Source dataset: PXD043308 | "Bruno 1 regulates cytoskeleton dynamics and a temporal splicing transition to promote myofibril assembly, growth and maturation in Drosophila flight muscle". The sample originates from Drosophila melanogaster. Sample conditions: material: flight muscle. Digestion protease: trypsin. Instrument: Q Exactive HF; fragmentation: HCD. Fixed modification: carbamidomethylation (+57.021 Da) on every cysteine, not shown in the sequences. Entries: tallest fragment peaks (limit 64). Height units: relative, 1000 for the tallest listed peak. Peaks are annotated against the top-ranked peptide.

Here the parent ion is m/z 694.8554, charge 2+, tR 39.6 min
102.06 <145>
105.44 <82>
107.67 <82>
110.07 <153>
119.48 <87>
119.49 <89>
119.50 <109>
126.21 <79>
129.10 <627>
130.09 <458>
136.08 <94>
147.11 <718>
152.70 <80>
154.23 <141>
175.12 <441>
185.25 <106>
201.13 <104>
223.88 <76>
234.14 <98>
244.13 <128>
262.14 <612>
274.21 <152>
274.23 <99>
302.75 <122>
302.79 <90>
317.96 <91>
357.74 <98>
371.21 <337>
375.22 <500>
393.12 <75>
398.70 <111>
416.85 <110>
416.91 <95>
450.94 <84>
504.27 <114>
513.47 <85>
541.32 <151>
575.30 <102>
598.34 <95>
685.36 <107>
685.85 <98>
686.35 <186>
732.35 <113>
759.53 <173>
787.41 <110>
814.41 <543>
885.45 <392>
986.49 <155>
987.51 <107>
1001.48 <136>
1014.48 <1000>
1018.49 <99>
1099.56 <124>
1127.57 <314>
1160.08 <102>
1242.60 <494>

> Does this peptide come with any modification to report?
None.

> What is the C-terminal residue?
Residue: lysine (K).

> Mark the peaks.
102.06 [Imm-E] | 129.10 [y1-H2O] | 130.09 [y1-NH3] | 147.11 [y1] | 244.13 [y2-H2O] | 262.14 [y2] | 371.21 [b3] | 375.22 [y3] | 398.70 [b8-H2O²⁺] | 504.27 [y4] | 541.32 [b5] | 575.30 [y5] | 598.34 [b6] | 685.36 [b7] | 685.85 [prec-H2O²⁺] | 686.35 [prec-NH3²⁺] | 814.41 [b8] | 885.45 [b9] | 986.49 [a10] | 1001.48 [y10-NH3] | 1014.48 [b10] | 1018.49 [y10] | 1127.57 [b11] | 1242.60 [b12]

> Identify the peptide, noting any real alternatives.
1. RVDVAGSEAELDK, probability 99%